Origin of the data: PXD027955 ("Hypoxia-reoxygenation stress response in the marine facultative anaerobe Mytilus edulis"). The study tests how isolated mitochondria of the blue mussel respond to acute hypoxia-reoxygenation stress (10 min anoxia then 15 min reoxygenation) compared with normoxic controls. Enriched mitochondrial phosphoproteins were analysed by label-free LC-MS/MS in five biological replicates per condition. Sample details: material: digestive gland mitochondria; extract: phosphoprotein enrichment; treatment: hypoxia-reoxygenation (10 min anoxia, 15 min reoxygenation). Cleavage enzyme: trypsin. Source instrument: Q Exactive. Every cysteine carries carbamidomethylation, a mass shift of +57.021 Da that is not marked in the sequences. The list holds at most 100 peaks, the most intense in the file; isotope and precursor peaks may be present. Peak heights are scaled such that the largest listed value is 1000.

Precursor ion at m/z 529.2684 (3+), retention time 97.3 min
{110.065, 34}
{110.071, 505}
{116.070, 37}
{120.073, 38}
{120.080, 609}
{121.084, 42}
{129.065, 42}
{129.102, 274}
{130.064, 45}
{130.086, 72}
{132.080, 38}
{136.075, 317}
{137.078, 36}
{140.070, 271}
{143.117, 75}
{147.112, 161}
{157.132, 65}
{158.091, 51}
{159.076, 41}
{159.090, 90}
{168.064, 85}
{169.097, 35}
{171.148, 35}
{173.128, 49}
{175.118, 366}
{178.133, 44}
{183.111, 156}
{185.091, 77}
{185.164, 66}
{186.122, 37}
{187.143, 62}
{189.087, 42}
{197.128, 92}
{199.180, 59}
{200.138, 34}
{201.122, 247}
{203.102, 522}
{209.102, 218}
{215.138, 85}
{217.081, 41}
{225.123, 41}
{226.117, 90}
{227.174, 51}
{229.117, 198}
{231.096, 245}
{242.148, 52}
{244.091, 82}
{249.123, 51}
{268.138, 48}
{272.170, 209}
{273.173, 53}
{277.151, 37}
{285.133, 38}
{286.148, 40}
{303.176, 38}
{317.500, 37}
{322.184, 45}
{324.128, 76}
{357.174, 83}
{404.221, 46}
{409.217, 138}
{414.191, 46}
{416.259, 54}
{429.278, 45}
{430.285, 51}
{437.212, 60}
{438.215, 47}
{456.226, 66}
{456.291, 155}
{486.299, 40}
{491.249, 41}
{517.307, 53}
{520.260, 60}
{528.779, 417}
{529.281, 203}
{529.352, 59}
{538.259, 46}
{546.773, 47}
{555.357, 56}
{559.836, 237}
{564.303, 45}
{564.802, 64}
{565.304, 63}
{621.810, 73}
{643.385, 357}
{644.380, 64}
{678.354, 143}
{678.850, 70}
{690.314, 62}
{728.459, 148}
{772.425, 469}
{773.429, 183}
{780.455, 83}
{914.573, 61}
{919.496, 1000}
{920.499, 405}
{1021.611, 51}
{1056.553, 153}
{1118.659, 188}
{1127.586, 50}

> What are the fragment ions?
110.071 = H immonium, 120.080 = F immonium, 121.084 = F immonium 13C, 158.091 = y1-NH3, 175.118 = y1, 199.180 = LL-CO internal, 201.122 = LD-CO internal, 203.102 = a2, 209.102 = AH internal, 227.174 = LL internal, 229.117 = LD internal, 231.096 = b2, 242.148 = LQ internal, 244.091 = EN internal, 285.133 = HF internal, 286.148 = y2-NH3, 303.176 = y2, 324.128 = DAH internal, 357.174 = ENL internal, 416.259 = y3, 437.212 = LDAH internal, 520.260 = y8-NH3++, 564.303 = y9++, 564.802 = y9++ 13C, 565.304 = y9++ 13C2, 621.810 = y10++, 643.385 = y5, 678.354 = y11++, 678.850 = y11++ 13C, 772.425 = y6, 773.429 = y6 13C, 919.496 = y7, 920.499 = y7 13C, 1056.553 = y8, 1127.586 = y9

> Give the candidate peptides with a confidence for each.
TELDAHFENLLQR (prob. 0.99)

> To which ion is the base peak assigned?
Peak m/z 919.496 -> y7: the last 7 residues (FENLLQR), charge 1+.